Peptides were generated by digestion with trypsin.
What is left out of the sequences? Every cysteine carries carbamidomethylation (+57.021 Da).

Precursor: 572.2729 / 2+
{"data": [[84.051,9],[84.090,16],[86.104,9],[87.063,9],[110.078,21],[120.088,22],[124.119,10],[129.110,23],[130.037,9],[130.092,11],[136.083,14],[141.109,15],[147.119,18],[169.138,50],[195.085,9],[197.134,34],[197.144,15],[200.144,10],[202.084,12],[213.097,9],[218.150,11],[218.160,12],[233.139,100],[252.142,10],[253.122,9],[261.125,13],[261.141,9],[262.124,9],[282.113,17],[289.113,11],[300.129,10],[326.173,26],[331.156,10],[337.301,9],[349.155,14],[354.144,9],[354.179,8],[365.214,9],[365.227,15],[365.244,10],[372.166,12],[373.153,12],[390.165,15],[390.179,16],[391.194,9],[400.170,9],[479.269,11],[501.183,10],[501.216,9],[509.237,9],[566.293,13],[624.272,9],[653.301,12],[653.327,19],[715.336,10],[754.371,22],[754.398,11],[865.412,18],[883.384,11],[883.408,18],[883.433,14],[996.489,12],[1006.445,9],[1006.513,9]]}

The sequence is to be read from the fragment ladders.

In neutral form, the 2+ precursor at m/z 572.2729 has a mass of 1142.531 Da.

y ladder as read from the C-terminus, with water plus a proton (19.018) as the base:
y2 218.150: +199.132 = possibly A + K (order not shown)
y3 365.214: +147.064 = F
y4 479.269: +114.055 = N
y5 566.293: +87.024 = S
y6 653.327: +87.034 = S
y7 754.371: +101.044 = T
y8 883.408: +129.037 = E
y9 996.489: +113.081 = L/I
Delta (MH+ - last y): 147.05 = M(+15.99)

b ions in order from the N-terminus, measured from a proton (1.007):
b2 261.125: +260.118 = possibly L/I + M(+15.99), or P + Y (order not shown)
b3 390.165: +129.040 = E

Combined: M[Oxidation]LETSSNF{199.132}. These steps give only the mass of each gap. Leu and Ile weigh the same, so both are written L.

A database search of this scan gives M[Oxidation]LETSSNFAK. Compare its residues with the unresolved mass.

199.132: AK, 199.132 by calculation
Total: 1142.528 Da calculated, 1142.531 Da from the precursor.

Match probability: 0.99
Assignments: {"218.15": "y2", "261.13": "b2", "365.21": "y3", "372.17": "b3-H2O", "390.17": "b3", "479.27": "y4", "566.29": "y5", "653.33": "y6", "754.37": "y7", "865.41": "y8-H2O", "883.41": "y8", "996.49": "y9"}